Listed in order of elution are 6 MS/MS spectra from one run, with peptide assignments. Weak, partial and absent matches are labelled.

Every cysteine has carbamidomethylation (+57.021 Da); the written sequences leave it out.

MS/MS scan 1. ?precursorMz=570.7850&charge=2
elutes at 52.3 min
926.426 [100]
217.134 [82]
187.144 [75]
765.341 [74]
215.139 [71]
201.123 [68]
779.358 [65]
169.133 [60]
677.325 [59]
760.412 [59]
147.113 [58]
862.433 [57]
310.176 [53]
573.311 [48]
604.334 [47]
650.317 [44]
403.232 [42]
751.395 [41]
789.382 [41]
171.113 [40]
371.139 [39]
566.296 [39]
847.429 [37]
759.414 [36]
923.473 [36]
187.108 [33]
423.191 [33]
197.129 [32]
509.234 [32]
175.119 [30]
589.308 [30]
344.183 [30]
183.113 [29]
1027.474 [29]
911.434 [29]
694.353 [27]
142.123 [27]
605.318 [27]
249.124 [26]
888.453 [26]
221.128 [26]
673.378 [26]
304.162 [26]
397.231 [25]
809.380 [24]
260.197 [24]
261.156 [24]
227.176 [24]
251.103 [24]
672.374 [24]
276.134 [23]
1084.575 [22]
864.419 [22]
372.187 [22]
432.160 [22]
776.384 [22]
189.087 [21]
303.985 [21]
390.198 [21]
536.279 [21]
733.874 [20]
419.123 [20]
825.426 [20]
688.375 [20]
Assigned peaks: 147.113 y1, 423.191 y3, 536.279 y4, 650.317 y5, 779.358 y6, 926.426 y7, 1027.474 y8, 215.139 b2, 862.433 y7-64, 197.129 b2-18, 187.144 a2
Best hit: LTFENIM[Oxidation]EK (prob. 99%)
Stretches of unproven order: M7-E8
Likely also present: FQSSHHPSDM[Oxidation]TSLDQYVER (4+, m/z 570.76): 175.119 y1, 276.134 b2, 304.162 y2, 403.232 y3, 566.296 y4, 694.353 y5, 809.380 y6

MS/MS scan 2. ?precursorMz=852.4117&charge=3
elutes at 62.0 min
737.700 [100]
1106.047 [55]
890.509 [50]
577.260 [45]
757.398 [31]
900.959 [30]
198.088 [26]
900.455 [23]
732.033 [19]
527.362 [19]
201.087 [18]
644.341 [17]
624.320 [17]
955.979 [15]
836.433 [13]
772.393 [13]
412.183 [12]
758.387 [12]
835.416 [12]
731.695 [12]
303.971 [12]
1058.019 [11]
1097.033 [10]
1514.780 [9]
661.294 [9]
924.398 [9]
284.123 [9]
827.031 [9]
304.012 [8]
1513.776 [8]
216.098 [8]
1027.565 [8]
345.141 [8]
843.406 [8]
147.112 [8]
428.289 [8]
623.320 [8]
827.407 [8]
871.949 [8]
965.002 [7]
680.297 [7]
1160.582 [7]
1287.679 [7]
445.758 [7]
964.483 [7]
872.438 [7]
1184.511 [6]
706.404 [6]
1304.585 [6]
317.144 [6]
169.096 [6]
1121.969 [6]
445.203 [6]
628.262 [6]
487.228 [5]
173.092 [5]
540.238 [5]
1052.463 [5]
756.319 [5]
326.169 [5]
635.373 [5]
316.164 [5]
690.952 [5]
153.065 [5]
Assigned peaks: 890.509 y8, 445.758 y8^2, 1027.565 y9, 1287.679 y11, 644.341 y11^2, 1513.776 y13, 757.398 y13^2, 836.433 y15^2, 871.949 y16^2, 900.455 y17^2, 964.483 y18^2, 1106.047 y21^2, 216.098 b3, 345.141 b4, 628.262 b7, 756.319 b8, 827.407 y15-18^2, 955.979 y18-17^2, 1097.033 y21-18^2, 198.088 b3-18, 317.144 a4, 284.123 internal-EPG, 412.183 internal-PGEQ, 540.238 internal-PGEQGA, 900.959 y17^2+i, 1514.780 y13+i
Best hit: GSAEPGEQGAGTPEPYHPTLGIYAR (prob. 90%)
Stretches of unproven order: G1-A3, P5-E7, G11-T12, P13-E14, P15-Y16, P18-R25

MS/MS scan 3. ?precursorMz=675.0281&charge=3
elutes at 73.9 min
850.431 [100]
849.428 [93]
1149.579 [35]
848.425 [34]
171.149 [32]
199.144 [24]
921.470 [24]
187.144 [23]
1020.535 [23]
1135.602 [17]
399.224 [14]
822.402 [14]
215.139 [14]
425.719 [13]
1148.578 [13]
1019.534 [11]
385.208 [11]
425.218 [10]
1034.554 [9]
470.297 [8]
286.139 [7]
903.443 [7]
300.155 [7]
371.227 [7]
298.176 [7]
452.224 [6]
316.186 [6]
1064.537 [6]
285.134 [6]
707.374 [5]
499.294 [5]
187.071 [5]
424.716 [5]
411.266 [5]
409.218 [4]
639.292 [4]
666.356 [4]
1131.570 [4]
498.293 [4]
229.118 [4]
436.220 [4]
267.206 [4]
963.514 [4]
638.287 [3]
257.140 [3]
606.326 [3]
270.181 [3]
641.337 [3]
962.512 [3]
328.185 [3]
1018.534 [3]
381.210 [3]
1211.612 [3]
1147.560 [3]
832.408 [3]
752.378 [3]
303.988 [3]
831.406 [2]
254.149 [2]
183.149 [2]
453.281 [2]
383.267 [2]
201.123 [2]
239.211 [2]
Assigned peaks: 903.443 y9, 452.224 y9^2, 641.337 y13^2
Best hit: AGALSTGALPPLAPEGESVASK (prob. 60%)
Likely also present: TLTIVDTGIGMTK (2+, m/z 675.37): 215.139 b2, 316.186 b3, 436.220 y4, 606.326 y6, 707.374 y7, 822.402 y8, 921.470 y9, 1034.554 y10, 1135.602 y11

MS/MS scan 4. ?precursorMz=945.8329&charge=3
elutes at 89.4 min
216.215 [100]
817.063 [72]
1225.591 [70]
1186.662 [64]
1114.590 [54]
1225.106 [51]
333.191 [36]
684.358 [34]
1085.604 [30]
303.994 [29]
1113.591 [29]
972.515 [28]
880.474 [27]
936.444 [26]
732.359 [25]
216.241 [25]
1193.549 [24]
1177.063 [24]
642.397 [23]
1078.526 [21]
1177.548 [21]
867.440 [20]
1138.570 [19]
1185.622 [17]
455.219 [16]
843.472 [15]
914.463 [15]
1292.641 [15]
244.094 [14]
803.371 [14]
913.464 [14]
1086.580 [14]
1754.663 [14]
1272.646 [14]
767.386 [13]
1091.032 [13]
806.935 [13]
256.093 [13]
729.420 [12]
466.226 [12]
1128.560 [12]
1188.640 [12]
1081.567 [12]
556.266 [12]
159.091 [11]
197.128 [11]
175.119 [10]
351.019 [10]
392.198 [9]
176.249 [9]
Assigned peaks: 333.191 y2, 642.397 y5, 729.420 y6, 843.472 y7, 972.515 y8, 1085.604 y9, 1186.662 y10, 684.358 b6, 880.474 b8, 1081.567 b10, 1138.570 b11, 732.359 b14^2, 767.386 b15-17^2, 867.440 b17-17^2, 159.091 W immonium
Best hit: KPELSEPVSNGPVESVTLENSPLVWK (prob. 90%)
Stretches of unproven order: K1-E6, P7-V8, S9-N10, P12-E14, S15-V16, P22-V24, W25-K26

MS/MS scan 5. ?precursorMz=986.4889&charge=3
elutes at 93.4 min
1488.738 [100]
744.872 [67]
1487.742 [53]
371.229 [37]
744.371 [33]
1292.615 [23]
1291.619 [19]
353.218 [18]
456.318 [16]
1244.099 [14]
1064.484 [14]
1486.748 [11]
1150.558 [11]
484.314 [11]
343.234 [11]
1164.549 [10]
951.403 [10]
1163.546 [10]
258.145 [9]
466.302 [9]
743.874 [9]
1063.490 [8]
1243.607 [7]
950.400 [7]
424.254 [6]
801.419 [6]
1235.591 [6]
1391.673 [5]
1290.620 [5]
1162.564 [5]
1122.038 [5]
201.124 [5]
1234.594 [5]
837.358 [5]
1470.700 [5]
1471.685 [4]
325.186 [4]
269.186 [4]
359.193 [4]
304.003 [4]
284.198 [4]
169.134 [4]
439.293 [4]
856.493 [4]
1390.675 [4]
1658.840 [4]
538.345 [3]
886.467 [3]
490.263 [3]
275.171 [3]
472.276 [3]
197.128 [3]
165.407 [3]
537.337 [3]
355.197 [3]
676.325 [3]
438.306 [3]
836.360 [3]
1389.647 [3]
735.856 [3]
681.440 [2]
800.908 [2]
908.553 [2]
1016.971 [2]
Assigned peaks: 1389.647 y13, 1016.971 y19^2, 1122.038 y21^2, 1150.558 y22^2, 1243.607 y23^2, 472.276 b5, 201.124 y2-17, 1234.594 y23-18^2, 197.128 b2-18, 355.197 b4-18, 1244.099 y23^2+i
Best hit: ITSAVWGPLGECIIAGHEGGELNQYSAK (prob. 60%)
Likely also present: ISLGLPVGAVINCADNTGAK (2+, m/z 985.52): 275.171 y3, 371.229 b4, 484.314 b5, 490.263 y5, 676.325 y7, 836.360 y8, 950.400 y9, 1063.490 y10, 1290.620 y13

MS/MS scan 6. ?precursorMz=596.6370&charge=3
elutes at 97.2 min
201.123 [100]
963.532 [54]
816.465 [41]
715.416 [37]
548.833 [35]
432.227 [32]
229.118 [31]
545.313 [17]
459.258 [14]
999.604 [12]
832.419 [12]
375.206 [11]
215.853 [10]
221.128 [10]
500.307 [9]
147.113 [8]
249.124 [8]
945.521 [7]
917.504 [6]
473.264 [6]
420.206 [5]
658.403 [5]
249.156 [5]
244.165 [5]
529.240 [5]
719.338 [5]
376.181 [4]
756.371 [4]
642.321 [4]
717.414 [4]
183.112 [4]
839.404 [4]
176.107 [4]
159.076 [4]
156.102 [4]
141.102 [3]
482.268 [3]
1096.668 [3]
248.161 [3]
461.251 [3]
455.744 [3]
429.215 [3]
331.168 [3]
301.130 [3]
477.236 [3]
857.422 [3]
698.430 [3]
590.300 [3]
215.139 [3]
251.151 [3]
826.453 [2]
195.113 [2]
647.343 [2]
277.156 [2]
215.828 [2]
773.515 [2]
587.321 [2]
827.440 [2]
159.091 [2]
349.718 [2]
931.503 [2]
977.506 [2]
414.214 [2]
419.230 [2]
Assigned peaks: 147.113 y1, 461.251 y3, 590.300 y4, 719.338 y5, 832.419 y6, 301.130 b2, 414.214 b3, 529.240 b4, 642.321 b5, 756.371 b6, 857.422 b7, 429.215 b7^2, 839.404 b7-18, 420.206 b7-18^2, 159.091 W immonium
Best hit: HYLDINTVLEEWQK (prob. 90%)
Stretches of unproven order: H1-Y2, W12-Q13
Likely also present: DIFTGLIGPMK (2+, m/z 596.33): 229.118 b2, 375.206 y3, 432.227 y4, 477.236 b4, 545.313 y5, 647.343 b6, 715.416 y7, 816.465 y8, 963.532 y9

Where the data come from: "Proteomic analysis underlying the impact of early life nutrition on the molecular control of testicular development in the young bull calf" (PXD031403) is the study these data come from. Sample species: Bos taurus. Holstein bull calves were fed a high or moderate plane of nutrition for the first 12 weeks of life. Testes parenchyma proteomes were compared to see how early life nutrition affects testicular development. Experimental condition: material: testes parenchyma. The digestion used trypsin. Spectra were acquired by HCD fragmentation; the instrument was Q Exactive.